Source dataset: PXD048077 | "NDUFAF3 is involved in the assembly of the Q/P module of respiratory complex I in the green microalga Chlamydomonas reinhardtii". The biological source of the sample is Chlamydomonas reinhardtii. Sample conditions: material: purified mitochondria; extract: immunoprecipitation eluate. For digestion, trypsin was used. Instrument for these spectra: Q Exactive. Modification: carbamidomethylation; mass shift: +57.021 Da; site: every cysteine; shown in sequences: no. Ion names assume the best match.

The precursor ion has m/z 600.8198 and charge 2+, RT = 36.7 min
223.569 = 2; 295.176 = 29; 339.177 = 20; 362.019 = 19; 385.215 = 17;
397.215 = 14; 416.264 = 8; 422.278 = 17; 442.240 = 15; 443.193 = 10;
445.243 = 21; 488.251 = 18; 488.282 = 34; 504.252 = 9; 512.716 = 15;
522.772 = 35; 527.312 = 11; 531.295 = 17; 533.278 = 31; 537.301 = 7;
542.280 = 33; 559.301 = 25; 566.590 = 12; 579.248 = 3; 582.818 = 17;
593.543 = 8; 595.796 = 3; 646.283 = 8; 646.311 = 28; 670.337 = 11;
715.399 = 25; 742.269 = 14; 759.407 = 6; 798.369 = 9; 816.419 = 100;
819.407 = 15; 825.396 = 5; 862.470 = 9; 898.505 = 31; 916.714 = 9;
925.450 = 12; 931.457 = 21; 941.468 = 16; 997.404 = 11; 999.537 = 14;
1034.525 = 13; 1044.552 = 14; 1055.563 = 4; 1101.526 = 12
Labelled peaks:
385.22	b(4)
416.26	y(4)
442.24	b(5)
522.77	y(10)++
531.30	y(5)
537.30	b(6)-H2O
542.28	y(11)-H2O++
646.31	y(6)
670.34	b(7)
759.41	y(7)
816.42	y(8)
931.46	y(9)
1044.55	y(10)
Call: VGLN[Deamidated]GIDN[Deamidated]GAIR, 99%
Chemical formula: C50H85N15O19
Theoretical neutral mass: 1199.6146 Da
Intensity explained: 37%
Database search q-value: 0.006
Organism: Chlamydomonas reinhardtii
Residues whose order the peaks leave open: V1-G2, G9-R12